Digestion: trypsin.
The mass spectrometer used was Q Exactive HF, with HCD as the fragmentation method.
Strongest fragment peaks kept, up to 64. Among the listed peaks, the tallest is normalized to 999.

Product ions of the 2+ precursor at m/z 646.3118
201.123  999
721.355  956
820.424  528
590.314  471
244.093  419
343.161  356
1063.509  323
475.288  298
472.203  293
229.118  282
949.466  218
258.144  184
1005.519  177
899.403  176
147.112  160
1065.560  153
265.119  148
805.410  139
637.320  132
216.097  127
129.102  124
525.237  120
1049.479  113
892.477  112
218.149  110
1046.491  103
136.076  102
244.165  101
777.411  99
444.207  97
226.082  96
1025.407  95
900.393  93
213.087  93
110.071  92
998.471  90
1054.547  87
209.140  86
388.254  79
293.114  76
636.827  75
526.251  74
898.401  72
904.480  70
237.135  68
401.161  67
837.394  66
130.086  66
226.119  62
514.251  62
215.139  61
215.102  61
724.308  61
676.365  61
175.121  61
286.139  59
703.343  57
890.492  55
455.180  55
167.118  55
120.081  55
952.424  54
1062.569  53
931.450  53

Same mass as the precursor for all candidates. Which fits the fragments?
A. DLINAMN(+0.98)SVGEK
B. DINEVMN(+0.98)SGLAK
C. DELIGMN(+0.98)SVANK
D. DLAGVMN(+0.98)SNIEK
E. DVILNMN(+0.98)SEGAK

B.

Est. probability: 0.99
Peak identities: 201.123 (a2), 721.355 (y7), 820.424 (y8), 590.314 (y6), 244.093 (int NE), 343.161 (b3), 1063.509 (y10), 475.288 (y5), 472.203 (b4), 229.118 (b2), 949.466 (y9), 258.144 (int SGL), 147.112 (y1), 216.097 (int NE-CO), 129.102 (y1-H2O), 218.149 (y2), 1046.491 (y10-NH3), 444.207 (a4), 226.082 (int NE-H2O), 388.254 (y4), 130.086 (y1-NH3), 703.343 (y7-H2O), 455.180 (b4-NH3), 931.450 (y9-H2O)